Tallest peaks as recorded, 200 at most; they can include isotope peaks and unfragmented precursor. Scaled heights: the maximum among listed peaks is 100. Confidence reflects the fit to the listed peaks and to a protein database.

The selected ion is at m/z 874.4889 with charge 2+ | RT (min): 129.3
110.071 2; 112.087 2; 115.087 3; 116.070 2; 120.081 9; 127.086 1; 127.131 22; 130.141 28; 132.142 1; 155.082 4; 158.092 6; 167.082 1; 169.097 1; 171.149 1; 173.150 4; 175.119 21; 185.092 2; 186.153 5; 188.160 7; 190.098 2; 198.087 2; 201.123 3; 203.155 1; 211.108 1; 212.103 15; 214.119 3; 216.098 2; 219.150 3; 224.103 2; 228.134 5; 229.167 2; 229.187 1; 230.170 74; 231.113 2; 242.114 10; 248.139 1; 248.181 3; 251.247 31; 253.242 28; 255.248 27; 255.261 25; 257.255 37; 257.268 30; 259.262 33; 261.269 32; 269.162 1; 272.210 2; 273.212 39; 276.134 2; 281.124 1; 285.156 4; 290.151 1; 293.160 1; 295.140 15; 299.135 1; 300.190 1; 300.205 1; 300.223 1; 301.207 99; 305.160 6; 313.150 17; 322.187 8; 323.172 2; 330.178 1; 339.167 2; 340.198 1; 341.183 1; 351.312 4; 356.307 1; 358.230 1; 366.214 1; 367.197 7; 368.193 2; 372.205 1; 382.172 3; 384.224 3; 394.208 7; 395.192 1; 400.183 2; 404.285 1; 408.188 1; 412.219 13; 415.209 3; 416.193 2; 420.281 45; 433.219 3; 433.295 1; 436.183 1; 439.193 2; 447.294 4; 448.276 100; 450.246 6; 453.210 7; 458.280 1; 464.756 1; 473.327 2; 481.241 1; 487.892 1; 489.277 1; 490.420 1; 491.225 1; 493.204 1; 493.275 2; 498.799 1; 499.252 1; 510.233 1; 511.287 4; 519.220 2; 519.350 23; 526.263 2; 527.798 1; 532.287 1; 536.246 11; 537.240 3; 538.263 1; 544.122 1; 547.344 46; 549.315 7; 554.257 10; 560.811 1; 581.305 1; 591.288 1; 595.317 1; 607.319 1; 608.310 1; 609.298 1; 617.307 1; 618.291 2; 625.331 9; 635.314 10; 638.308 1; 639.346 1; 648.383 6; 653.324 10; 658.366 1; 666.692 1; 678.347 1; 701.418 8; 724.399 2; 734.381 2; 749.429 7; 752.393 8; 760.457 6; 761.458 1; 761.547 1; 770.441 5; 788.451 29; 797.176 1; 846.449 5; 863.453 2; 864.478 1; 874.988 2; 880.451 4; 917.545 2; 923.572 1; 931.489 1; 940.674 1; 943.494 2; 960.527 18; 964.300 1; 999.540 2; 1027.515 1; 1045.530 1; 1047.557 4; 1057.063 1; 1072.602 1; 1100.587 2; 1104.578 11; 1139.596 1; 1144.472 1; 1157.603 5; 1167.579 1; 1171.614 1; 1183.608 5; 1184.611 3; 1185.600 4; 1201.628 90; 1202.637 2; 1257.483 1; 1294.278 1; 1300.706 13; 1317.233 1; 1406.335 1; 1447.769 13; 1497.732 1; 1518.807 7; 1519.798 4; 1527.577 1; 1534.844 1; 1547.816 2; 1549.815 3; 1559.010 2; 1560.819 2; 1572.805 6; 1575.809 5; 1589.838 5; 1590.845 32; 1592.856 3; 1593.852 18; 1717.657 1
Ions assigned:
175.119	y1
322.187	y2
450.246	y3
549.315	y4
648.383	y5
749.429	y6
960.527	y8
1047.557	y9
1104.578	y10
1201.628	y11
1300.706	y12
1447.769	y13
301.207	b1
448.276	b2
547.344	b3
701.418	b5
788.451	b6
999.540	b8
1100.587	b9
158.092	y1-NH3
305.160	y2-NH3
433.219	y3-NH3
532.287	y4-NH3
846.449	y7-NH3
943.494	y8-NH3
770.441	b6-H2O
273.212	a1
420.281	a2
519.350	a3
760.457	a6
1072.602	a9
127.086	internal PG-CO
155.082	internal PG
167.082	internal SP-H2O
185.092	internal SP
198.087	internal NT-H2O
201.123	internal TV
212.103	internal PN
216.098	internal NT
224.103	internal PGS-H2O
228.134	internal VQ
242.114	internal PGS
248.139	internal QF-CO
276.134	internal QF
281.124	internal SPN-H2O
295.140	internal PNT-H2O
299.135	internal SPN
300.190	internal TVV
313.150	internal PNT
339.167	internal PGSP
341.183	internal VPGS
400.183	internal SPNT
412.219	internal PNTV
453.210	internal PGSPN
511.287	internal PNTVV
554.257	internal PGSPNT
639.346	internal PNTVVQ
112.087	R-NH3 immonium
120.081	F immonium
230.170	tag ion
127.131	reporter ion
130.141	reporter ion
761.458	a6 isotope
1202.637	y11 isotope
Possible sequences:
1) [TMT6plex]-AFVPGSPNTVVQFR, probability 99%
Mods: a TMT 6/10/11-plex tag on the N-terminus | Elemental formula: C78[13C]4H127N20[15N]O21 | Mass error: +0.7 ppm | Bond coverage: 12 of 13 | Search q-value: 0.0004 | Neutral mass: 1746.963 Da

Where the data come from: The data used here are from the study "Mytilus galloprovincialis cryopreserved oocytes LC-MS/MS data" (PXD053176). The sample was obtained from Mytilus galloprovincialis. Conditions of this sample: material: oocytes; multiplexed conditions: seawater control, DMSO 1.5 M, ethylene glycol 1.5 M, each cryoprotectant with flash freezing or monitored slow freezing; fraction: 8. Proteins were proteolysed with trypsin. Instrument used: LTQ Orbitrap Elite.